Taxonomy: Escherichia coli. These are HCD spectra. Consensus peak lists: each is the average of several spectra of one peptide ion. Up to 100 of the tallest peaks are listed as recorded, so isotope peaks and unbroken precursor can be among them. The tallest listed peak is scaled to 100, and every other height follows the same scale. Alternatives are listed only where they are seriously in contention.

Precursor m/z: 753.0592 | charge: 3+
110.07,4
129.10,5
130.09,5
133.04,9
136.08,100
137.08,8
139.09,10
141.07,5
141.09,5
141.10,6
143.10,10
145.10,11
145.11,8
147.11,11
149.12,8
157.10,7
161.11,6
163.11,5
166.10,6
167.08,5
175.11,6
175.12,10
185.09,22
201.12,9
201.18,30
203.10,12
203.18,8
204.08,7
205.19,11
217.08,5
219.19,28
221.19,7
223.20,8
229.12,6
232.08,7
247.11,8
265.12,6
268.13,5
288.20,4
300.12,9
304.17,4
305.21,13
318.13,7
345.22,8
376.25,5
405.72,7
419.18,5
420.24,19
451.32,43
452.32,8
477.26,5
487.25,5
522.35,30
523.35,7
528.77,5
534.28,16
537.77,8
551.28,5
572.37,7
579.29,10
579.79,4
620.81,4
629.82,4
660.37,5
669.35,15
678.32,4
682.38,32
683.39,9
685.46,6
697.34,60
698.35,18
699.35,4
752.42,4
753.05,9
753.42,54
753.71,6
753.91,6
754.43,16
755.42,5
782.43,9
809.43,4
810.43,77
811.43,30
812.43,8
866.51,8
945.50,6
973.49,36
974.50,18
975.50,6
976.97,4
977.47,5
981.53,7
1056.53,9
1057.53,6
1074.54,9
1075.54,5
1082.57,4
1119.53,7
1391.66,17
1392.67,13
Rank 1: [iTRAQ8plex]-DGGYLYTTTDIAC[Carbamidomethyl]AK[iTRAQ8plex] (confidence 99%)
Chemical formula: C85[13C]14H157N23[15N]2O32S
Matched intensity: 65%
Protein match: Arginine--tRNA ligase (argS, P11875)
Stretches of unproven order: I11-A12
Fragment matches:
m/z 133.04: Imm-C(cam)
m/z 136.08: Imm-Y
m/z 137.08: Imm-Y isotope
m/z 175.11: int(TT-CO)
m/z 185.09: int(TT-H2O)
m/z 201.12: int(DI-CO)
m/z 203.10: int(TT)
m/z 204.08: int(AC[Carbamidomethyl]-CO)
m/z 217.08: int(TD)
m/z 229.12: int(DI)
m/z 232.08: int(AC[Carbamidomethyl])
m/z 247.11: int(YT-H2O)
m/z 265.12: int(YT)
m/z 300.12: int(TTD-H2O)
m/z 305.21: whole tag
m/z 318.13: int(TTD)
m/z 419.18: int(TTTD)
m/z 420.24: b1
m/z 451.32: y1
m/z 452.32: y1 isotope
m/z 477.26: b2
m/z 522.35: y2
m/z 523.35: y2 isotope
m/z 534.28: b3
m/z 669.35: a4
m/z 682.38: y3
m/z 683.39: y3 isotope
m/z 697.34: b4
m/z 698.35: b4 isotope
m/z 699.35: b4 2nd isotope
m/z 753.05: p 3+
m/z 782.43: a5
m/z 810.43: b5
m/z 811.43: b5 isotope
m/z 812.43: b5 2nd isotope
m/z 866.51: y5
m/z 945.50: a6
m/z 973.49: b6
m/z 974.50: b6 isotope
m/z 975.50: b6 2nd isotope
m/z 981.53: y6
m/z 1056.53: b7-H2O
m/z 1057.53: b7-H2O isotope
m/z 1074.54: b7
m/z 1075.54: b7 isotope
m/z 1082.57: y7
m/z 1391.66: b10
m/z 1392.67: b10 isotope